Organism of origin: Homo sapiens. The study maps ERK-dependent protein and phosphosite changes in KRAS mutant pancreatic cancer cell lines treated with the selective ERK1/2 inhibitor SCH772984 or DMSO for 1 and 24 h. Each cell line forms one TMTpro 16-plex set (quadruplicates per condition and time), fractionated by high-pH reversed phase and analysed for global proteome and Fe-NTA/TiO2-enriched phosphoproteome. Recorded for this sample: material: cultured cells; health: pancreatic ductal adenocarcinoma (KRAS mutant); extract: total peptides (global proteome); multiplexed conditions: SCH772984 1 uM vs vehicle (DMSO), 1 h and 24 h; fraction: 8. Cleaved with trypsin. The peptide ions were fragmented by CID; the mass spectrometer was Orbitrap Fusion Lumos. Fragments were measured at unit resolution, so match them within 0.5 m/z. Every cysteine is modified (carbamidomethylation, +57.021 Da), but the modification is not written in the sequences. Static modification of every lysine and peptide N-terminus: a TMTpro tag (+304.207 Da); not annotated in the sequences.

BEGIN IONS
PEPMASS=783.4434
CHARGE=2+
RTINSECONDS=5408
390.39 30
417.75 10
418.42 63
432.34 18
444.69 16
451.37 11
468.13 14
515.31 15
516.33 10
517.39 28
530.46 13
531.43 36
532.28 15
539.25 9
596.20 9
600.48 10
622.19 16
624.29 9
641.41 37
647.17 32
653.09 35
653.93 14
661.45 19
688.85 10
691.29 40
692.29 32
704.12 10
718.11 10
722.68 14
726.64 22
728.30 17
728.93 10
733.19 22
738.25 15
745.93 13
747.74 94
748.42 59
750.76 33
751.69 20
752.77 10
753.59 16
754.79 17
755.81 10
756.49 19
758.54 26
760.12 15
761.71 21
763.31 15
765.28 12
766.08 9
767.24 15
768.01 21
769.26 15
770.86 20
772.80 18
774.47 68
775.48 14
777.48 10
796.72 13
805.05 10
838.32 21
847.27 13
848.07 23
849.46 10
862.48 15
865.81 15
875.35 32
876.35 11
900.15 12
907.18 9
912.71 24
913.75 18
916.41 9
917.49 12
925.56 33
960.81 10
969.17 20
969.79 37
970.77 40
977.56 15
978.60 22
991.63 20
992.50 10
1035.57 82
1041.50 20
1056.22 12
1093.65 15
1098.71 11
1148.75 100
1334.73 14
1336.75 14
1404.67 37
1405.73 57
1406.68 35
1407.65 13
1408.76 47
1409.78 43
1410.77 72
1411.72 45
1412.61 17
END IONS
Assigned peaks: 390.39: a1, 418.42: b1, 531.43: b2, 532.28: b2 iso1, 641.41: y6, 728.30: y7, 774.47: precursor-H2O(2+), 875.35: y8, 876.35: y8 iso1, 925.56: b5, 1035.57: y9, 1093.65: b7, 1148.75: y10, 1334.73: b9
Best match: LLCFSPALQGR
Chance of being right: 99%
Mass error: +0.1 ppm | Bonds covered: 7 of 10 | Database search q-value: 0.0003 | Taxon: Homo sapiens | Precursor neutral mass: 1564.872 Da | Order taken from the database: P6-A7, L8-Q9, G10-R11